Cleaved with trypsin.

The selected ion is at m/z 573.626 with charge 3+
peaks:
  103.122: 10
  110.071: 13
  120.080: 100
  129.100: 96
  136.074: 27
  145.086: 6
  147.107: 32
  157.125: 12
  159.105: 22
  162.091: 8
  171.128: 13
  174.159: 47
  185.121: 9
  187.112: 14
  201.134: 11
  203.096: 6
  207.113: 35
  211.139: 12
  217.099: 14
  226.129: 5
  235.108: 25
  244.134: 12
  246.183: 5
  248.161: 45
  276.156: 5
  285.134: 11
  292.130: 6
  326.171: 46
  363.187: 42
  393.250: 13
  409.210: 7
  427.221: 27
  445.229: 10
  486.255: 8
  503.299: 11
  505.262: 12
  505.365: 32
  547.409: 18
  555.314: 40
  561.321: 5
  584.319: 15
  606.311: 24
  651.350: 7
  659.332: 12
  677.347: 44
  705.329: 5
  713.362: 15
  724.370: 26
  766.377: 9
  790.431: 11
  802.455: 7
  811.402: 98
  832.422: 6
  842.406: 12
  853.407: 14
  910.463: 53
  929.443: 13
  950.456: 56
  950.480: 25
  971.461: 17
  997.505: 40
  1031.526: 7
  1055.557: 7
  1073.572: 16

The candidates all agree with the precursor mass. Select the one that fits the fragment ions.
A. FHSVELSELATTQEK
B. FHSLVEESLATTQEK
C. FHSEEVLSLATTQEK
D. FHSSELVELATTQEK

Answer: B
Number of matched b and y ions: 8 for A, 10 for B, 8 for C and 7 for D.

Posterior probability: 99%
Fragment matches:
276.156 y2
505.262 y4
606.311 y5
677.347 y6
790.431 y7
285.134 b2
584.319 b5
713.362 b6
842.406 b7
929.443 b8
659.332 y6-H2O
110.071 H immonium
120.080 F immonium